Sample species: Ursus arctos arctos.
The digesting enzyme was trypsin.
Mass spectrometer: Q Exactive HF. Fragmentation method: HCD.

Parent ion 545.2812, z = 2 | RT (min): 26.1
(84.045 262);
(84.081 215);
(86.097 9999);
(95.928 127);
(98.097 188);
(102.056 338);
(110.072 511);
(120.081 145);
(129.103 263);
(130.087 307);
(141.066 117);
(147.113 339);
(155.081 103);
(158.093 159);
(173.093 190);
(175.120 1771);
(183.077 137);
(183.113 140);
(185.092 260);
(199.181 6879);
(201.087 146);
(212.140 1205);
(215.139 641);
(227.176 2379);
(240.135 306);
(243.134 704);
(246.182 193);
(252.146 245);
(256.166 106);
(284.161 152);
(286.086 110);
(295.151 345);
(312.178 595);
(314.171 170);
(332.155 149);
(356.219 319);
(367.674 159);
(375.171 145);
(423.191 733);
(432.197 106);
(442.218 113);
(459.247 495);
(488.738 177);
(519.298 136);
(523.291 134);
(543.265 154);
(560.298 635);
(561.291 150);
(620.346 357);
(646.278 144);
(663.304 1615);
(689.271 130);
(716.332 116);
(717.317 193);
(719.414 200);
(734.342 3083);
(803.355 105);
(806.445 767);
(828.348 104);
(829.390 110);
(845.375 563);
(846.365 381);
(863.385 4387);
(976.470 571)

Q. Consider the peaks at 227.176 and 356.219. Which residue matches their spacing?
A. The spacing of 129.043 matches glutamate (E), whose residue mass is 129.043.

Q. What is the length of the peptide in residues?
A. The peptide is 9 residues long.

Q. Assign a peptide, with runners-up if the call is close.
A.
  LLEACTFHR (very high)

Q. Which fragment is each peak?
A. 84.045 is imm. E-H2O | 86.097 is imm. L/I | 102.056 is imm. E | 110.072 is imm. H | 120.081 is imm. F | 158.093 is y1-NH3 | 173.093 is int(EA-CO) | 175.120 is y1 | 183.077 is int(EA-H2O) | 199.181 is a2 | 201.087 is int(EA) | 215.139 is int(LE-CO) | 227.176 is b2 | 243.134 is int(LE) | 295.151 is y2-NH3 | 312.178 is y2 | 314.171 is int(LEA) | 332.155 is y5^2+ | 356.219 is b3 | 367.674 is y6^2+ | 423.191 is y7-H2O^2+ | 432.197 is y7^2+ | 442.218 is y3-NH3 | 459.247 is y3 | 488.738 is y8^2+ | 543.265 is y4-NH3 | 560.298 is y4 | 646.278 is y5-NH3 | 663.304 is y5 | 716.332 is y6-H2O | 717.317 is y6-NH3 | 734.342 is y6 | 845.375 is y7-H2O | 846.365 is y7-NH3 | 863.385 is y7 | 976.470 is y8

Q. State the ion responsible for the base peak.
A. Peak m/z 86.097 -> imm. L/I: the immonium ion of leucine or isoleucine.